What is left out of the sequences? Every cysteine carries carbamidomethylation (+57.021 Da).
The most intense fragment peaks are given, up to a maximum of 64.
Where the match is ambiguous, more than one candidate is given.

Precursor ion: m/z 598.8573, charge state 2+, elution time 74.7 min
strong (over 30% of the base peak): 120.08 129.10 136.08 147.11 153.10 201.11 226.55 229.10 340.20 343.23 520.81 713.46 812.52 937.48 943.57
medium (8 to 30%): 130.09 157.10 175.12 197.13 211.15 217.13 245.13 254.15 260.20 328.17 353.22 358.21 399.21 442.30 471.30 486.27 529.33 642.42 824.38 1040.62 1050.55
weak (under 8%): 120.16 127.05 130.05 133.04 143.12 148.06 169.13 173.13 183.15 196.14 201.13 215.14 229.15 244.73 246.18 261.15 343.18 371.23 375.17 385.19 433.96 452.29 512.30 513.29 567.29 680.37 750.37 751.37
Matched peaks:
ion	m/z
y1+ +K	147.11
y2+ +V	246.18
y3+ +P	343.23
y4+ +V	442.30
y5+ +S	529.33
y6+ +L	642.42
y7+ +A	713.46
y8+ +V	812.52
y9+ +M	943.57
y10+ +P	1040.62
y10++	520.81
b2+ +GV	157.10
b3+ +P	254.15
b4+ +M	385.19
y1-NH3+	130.09
y2-NH3+	229.15
y10-NH3++	512.30
a2+	129.10
int VP-CO	169.13
int VP	197.13
int PM-CO	201.11
int PM	229.10
int VPM	328.17
int VALS	371.23
int PMVA	399.21
ID: GVPMVALSVPVK (confident, 99%)
Chemical formula: C55H97N13O14S
Monoisotopic mass: 1195.6999 Da
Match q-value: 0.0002
Source protein: M42 family peptidase (CBS1_01645, A0ABX5QQC6)
Residues the ladder does not order: G1-V2

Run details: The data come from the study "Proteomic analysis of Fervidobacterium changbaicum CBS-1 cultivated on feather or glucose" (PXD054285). Biological source: Fervidobacterium changbaicum. Recorded for this sample: strain: CBS-1; genome: CP026721. Digestion: trypsin. Instrument | Orbitrap Exploris 480.